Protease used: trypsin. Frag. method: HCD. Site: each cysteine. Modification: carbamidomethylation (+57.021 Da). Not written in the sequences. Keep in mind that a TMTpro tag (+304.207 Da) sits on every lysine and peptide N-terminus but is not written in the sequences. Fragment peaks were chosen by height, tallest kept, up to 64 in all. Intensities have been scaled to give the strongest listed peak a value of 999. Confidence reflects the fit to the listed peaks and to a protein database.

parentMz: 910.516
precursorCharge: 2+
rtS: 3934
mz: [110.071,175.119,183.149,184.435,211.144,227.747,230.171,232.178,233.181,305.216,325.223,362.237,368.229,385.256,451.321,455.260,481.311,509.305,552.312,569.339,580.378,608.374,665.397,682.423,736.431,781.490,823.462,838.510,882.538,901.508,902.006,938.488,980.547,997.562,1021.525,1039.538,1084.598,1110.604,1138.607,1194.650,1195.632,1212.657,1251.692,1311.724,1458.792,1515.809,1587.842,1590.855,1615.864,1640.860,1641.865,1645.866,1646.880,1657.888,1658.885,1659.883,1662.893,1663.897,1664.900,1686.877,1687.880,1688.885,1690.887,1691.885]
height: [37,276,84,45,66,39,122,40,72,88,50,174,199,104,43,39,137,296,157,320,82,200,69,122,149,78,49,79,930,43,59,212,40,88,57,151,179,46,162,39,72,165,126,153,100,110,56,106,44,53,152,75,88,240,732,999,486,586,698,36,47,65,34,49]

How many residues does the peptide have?
Residue count: 14.

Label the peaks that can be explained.
175.119 is y(1) +R, 385.256 is y(3) +PI, 569.339 is y(5) +PS, 682.423 is y(6) +L, 781.490 is y(7) +V, 882.538 is y(8) +T, 997.562 is y(9) +D, 1084.598 is y(10) +S, 1212.657 is y(11) +Q, 1311.724 is y(12) +V, 1458.792 is y(13) +F, 362.237 is b(1) +G, 509.305 is b(2) +F, 608.374 is b(3) +V, 736.431 is b(4) +Q, 823.462 is b(5) +S, 938.488 is b(6) +D, 1039.538 is b(7) +T, 1138.607 is b(8) +V, 1251.692 is b(9) +L, 368.229 is y(3)-NH3, 455.260 is y(4)-NH3, 552.312 is y(5)-NH3, 665.397 is y(6)-NH3, 980.547 is y(9)-NH3, 1194.650 is y(11)-H2O, 1195.632 is y(11)-NH3, 1021.525 is b(7)-H2O, 1515.809 is b(12)-NH3, 481.311 is a(2), 580.378 is a(3), 1110.604 is a(8), 901.508 is parent-H2O²⁺, 902.006 is parent-NH3²⁺, 183.149 is LP-CO internal, 211.144 is LP internal, 305.216 is intact tag

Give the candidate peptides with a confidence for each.
GFVQSDTVLPSPIR
Confidence: 99%

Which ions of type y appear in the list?
y1, y3, y5, y6, y7, y8, y9, y10, y11, y12 and y13.